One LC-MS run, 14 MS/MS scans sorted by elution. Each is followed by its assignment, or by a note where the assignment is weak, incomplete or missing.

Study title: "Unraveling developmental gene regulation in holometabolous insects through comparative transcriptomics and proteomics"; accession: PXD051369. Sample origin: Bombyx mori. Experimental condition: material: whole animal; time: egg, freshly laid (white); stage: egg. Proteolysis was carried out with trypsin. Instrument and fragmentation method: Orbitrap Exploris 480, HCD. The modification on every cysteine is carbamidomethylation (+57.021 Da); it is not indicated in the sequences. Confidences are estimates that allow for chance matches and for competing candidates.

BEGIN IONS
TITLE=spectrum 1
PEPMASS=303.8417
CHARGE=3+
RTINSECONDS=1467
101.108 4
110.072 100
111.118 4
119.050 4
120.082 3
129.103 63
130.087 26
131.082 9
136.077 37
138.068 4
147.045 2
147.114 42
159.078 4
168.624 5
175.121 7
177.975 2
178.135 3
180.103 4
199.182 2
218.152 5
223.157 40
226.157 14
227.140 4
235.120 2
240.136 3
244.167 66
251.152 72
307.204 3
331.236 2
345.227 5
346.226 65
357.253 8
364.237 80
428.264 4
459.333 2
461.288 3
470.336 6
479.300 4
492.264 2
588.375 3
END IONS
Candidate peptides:
- YSAEKIAK (0.99)
Mods: none
Elemental formula: C41H68N10O13
Monoisotopic mass: 908.4967 Da
Matched intensity: 26%
Bonds covered: 5 of 7
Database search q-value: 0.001
Assignments:
129.103	y1-H2O
147.114	y1
136.077	immonium Y
130.087	y1-NH3
218.152	y2
101.108	immonium K
588.375	y5
331.236	y3
459.333	y4

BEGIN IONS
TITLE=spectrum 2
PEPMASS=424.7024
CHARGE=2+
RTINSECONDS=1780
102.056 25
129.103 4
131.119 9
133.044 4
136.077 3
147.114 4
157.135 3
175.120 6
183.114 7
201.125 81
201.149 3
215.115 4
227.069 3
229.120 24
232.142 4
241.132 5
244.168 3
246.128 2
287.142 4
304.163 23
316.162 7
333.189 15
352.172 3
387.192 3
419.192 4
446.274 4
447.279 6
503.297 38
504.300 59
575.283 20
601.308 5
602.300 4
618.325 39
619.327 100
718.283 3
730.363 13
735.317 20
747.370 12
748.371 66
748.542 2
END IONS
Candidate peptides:
- ICGVDER (0.90)
Mods: only the fixed ones
Elemental formula: C33H57N11O13S
Monoisotopic mass: 847.3858 Da
Matched intensity: 17%
Bonds covered: 5 of 6
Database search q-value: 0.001
Protein's organism: Bombyx mori
Assignments:
102.056	immonium E
304.163	y2
575.283	y5
735.317	y6
175.120	y1
133.044	immonium C(cam)
419.192	y3
718.283	y6-NH3
246.128	a2

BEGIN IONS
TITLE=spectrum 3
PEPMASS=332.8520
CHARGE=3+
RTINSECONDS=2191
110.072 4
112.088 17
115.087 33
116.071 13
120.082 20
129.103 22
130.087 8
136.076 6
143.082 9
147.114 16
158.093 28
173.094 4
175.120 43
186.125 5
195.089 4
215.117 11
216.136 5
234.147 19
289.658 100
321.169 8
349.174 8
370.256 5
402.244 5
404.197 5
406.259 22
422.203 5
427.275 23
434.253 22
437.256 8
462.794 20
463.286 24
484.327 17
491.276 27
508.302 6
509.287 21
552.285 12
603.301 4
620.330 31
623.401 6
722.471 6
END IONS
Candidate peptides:
- SKVFSVDSK (0.90)
Mods: none
Elemental formula: C44H73N11O15
Monoisotopic mass: 995.5288 Da
Matched intensity: 15%
Bonds covered: 4 of 8
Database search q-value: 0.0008
Assignments:
129.103	y1-H2O
120.082	immonium F
234.147	y2
147.114	y1
349.174	y3
130.087	y1-NH3
216.136	b2

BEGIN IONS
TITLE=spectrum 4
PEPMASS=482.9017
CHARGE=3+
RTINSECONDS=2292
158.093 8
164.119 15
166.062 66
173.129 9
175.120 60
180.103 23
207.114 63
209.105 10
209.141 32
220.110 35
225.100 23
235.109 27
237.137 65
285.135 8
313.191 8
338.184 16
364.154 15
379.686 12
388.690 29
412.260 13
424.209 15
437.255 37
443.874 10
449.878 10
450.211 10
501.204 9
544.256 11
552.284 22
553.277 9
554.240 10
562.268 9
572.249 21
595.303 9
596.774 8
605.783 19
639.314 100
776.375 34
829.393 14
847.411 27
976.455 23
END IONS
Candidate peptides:
- VHSFEAHSDYVR (0.99)
Mods: none
Elemental formula: C64H91N19O20
Monoisotopic mass: 1445.6688 Da
Matched intensity: 71%
Bonds covered: 10 of 11
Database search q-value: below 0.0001
Assignments:
639.314	y5
237.137	b2
207.114	int(SF-CO)
175.120	y1
437.255	y3
776.375	y6
209.141	a2
388.690	y6++
847.411	y7
235.109	int(SF)
976.455	y8
225.100	int(HS)
552.284	y4
605.783	y10++
364.154	int(SFE)
424.209	y7++
829.393	y7-H2O
379.686	y6-H2O++
209.105	int(AH)
450.211	y11+++ M+1
449.878	y11+++
562.268	y9++
158.093	y1-NH3
596.774	y10-H2O++

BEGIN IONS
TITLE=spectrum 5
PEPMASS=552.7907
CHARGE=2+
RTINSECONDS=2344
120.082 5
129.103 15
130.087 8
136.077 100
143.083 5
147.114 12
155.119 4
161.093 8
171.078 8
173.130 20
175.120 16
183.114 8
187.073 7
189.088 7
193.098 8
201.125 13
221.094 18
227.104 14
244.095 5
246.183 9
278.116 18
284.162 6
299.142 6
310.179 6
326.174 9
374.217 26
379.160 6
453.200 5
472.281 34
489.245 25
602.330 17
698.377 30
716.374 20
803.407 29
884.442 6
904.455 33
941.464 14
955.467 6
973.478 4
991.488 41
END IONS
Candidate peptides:
- ISTSNLDAQR (0.99)
Mods: none
Elemental formula: C44H77N15O18
Monoisotopic mass: 1103.5571 Da
Matched intensity: 45%
Bonds covered: 8 of 9
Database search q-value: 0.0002
Protein's organism: Bombyx mori
Assignments:
991.488	y9
904.455	y8
803.407	y7
374.217	y3
489.245	y4
716.374	y6
173.130	a2
602.330	y5
175.120	y1
201.125	b2
183.114	b2-H2O
171.078	int(ST-H2O)
161.093	int(ST-CO)
189.088	int(ST)
187.073	int(DA)
284.162	b3-H2O
973.478	y9-H2O

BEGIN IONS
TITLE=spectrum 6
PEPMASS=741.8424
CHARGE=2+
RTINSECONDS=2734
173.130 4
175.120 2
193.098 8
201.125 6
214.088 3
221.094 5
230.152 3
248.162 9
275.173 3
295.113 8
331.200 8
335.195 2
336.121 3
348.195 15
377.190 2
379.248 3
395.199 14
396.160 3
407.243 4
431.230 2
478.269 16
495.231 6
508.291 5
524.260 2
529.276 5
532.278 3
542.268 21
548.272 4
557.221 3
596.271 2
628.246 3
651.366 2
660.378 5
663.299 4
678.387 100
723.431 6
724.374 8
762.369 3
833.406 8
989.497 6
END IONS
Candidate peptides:
- GYDSAGVAVDSADQK (0.90)
Mods: none
Elemental formula: C61H95N17O26
Monoisotopic mass: 1481.6634 Da
Matched intensity: 13%
Bonds covered: 8 of 14
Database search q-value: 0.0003
Protein's organism: Bombyx mori
Assignments:
833.406	y8
193.098	a2
989.497	y10
221.094	b2
548.272	y5
663.299	y6
275.173	y2
762.369	y7
336.121	b3

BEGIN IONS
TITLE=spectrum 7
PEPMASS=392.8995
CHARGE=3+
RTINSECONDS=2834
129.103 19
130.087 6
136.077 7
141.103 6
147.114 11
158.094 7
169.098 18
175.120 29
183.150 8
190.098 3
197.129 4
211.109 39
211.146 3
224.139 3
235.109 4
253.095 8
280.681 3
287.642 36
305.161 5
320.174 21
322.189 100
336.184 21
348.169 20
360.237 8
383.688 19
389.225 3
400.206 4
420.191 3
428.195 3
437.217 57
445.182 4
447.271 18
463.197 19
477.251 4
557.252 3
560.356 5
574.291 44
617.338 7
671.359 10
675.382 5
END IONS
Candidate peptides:
- KIM[Oxidation]IDLSGKR (0.90)
Mods: oxidation on M3
Elemental formula: C50H93N15O15S
Monoisotopic mass: 1175.6696 Da
Matched intensity: 15%
Bonds covered: 6 of 9
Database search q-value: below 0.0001
Protein's organism: Bombyx mori
Assignments:
175.120	y1
447.271	y4
360.237	y3
617.338	b5
158.094	y1-NH3
560.356	y5
675.382	y6
280.681	y5++
224.139	y4++
389.225	b3

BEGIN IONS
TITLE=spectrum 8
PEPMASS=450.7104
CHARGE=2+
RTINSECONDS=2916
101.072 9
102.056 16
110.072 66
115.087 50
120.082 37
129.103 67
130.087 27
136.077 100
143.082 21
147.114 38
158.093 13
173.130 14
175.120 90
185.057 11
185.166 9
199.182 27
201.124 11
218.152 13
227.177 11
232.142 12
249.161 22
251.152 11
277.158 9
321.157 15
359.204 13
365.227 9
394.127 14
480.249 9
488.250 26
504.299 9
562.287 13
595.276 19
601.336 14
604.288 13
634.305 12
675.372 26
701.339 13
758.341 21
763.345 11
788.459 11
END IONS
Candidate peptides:
- AAYDDFAK (0.99)
Mods: none
Elemental formula: C41H57N9O14
Monoisotopic mass: 899.4025 Da
Matched intensity: 46%
Bonds covered: 5 of 7
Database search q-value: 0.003
Protein's organism: Bombyx mori
Assignments:
136.077	immonium Y
129.103	y1-H2O
115.087	a2
147.114	y1
120.082	immonium F
130.087	y1-NH3
758.341	y6
143.082	b2
595.276	y5
394.127	int(YDD)
218.152	y2
201.124	y2-NH3
480.249	y4

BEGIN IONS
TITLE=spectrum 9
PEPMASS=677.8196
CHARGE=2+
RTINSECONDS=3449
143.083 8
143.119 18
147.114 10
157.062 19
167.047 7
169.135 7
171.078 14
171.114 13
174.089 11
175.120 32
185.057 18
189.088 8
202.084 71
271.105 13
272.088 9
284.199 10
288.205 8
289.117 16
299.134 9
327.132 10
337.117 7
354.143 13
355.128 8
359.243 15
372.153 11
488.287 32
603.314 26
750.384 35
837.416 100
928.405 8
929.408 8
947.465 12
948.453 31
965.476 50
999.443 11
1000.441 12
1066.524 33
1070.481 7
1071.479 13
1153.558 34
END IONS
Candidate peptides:
- SNSTQSFDEALR (0.99)
Mods: none
Elemental formula: C55H87N17O23
Monoisotopic mass: 1353.6161 Da
Matched intensity: 74%
Bonds covered: 10 of 11
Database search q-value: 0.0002
Assignments:
837.416	y7
202.084	b2
965.476	y8
750.384	y6
1153.558	y10
1066.524	y9
175.120	y1
488.287	y4
948.453	y8-NH3
603.314	y5
185.057	b2-NH3
289.117	b3
359.243	y3
171.078	int(ST-H2O)
271.105	b3-H2O
947.465	y8-H2O
372.153	b4-H2O
174.089	a2
272.088	b3-NH3
189.088	int(ST)
288.205	y2

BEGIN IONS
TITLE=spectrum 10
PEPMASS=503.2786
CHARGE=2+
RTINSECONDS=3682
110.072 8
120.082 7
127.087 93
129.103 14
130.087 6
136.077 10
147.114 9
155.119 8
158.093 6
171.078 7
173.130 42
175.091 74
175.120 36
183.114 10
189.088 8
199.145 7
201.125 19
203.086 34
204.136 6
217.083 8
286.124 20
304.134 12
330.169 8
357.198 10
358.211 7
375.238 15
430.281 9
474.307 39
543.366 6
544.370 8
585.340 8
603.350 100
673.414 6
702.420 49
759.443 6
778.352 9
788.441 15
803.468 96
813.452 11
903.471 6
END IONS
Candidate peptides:
- AMTVEVTVR (0.99)
Mods: none
Elemental formula: C42H76N12O14S
Monoisotopic mass: 1004.5325 Da
Matched intensity: 68%
Bonds covered: 6 of 8
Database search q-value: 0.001
Assignments:
603.350	y5
803.468	y7
175.091	a2
702.420	y6
173.130	int(TV-CO)
474.307	y4
175.120	y1
203.086	b2
286.124	b3-H2O
201.125	int(TV)
375.238	y3
304.134	b3
183.114	int(TV-H2O)
330.169	int(TVE)
585.340	y5-H2O
358.211	y3-NH3
158.093	y1-NH3

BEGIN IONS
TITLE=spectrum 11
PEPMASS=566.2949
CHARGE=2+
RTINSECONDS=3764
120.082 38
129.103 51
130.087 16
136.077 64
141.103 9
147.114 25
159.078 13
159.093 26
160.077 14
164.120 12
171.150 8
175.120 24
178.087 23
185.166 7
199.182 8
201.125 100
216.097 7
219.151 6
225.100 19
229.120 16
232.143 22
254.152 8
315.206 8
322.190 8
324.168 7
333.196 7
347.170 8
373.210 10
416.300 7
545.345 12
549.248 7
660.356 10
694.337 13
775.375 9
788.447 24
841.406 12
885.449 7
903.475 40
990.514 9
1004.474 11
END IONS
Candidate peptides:
- DIDGWEIRK (0.99)
Mods: none
Elemental formula: C50H78N14O16
Monoisotopic mass: 1130.5720 Da
Matched intensity: 44%
Bonds covered: 5 of 8
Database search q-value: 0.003
Protein's organism: Bombyx mori
Assignments:
201.125	a2
129.103	y1-H2O
903.475	y7
159.093	immonium W
147.114	y1
788.447	y6
130.087	y1-NH3
229.120	b2
545.345	y4
416.300	y3

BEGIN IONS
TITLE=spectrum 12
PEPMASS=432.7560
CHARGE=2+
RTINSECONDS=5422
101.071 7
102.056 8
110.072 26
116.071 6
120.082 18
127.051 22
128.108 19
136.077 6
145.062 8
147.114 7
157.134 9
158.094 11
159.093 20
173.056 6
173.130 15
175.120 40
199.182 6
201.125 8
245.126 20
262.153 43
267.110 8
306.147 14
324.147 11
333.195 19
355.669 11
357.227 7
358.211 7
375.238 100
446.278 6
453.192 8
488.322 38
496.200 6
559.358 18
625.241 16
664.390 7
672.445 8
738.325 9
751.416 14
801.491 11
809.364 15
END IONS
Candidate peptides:
- LSAFIWK (0.99)
Mods: none
Elemental formula: C44H65N9O9
Monoisotopic mass: 863.4905 Da
Matched intensity: 18%
Bonds covered: 5 of 6
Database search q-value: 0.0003
Assignments:
159.093	immonium W
333.195	y2
120.082	immonium F
173.130	a2
751.416	y6
201.125	b2
664.390	y5
147.114	y1
446.278	y3
Looks chimeric with: GNWHELAILSR [z=3] - y1 175.120, y2 262.153, y3 375.238, y4 488.322, y5 559.358, y6 672.445, y7 801.491

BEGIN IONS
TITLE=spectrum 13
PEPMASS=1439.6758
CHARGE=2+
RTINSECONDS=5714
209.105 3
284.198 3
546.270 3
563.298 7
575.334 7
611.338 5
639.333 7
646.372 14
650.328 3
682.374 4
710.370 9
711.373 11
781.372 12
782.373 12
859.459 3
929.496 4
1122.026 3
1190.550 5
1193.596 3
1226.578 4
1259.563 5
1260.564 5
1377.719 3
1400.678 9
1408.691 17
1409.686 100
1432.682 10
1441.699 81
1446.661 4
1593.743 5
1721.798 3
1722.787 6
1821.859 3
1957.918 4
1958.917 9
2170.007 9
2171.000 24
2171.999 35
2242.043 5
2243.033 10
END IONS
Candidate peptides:
- AIVM[Oxidation]AHAPDHVEFSVSFQDMSPQYR (0.90)
Mods: oxidation on M4
Elemental formula: C127H188N34O39S2
Monoisotopic mass: 2877.3214 Da
Matched intensity: 16%
Bonds covered: 6 of 24
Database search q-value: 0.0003
Assignments:
646.372	b7-CH4SO
781.372	y6
710.370	b7
575.334	b6-CH4SO
639.333	b6
563.298	y4
611.338	a6
682.374	a7
284.198	b3
650.328	y5
546.270	y4-NH3

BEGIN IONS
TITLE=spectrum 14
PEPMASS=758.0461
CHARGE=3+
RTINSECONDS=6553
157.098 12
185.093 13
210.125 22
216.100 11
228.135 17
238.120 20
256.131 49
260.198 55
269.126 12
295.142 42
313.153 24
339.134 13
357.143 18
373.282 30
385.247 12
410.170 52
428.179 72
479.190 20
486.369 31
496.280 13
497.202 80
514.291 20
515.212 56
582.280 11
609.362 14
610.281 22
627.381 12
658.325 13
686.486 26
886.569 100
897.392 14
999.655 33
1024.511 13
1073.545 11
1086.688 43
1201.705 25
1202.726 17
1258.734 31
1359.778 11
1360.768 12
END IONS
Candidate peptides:
- NTVTELLNNAESNTINFSYK (0.60)
- something unlisted (0.40)
Assignments:
658.325	y5
216.100	b2
1073.545	y9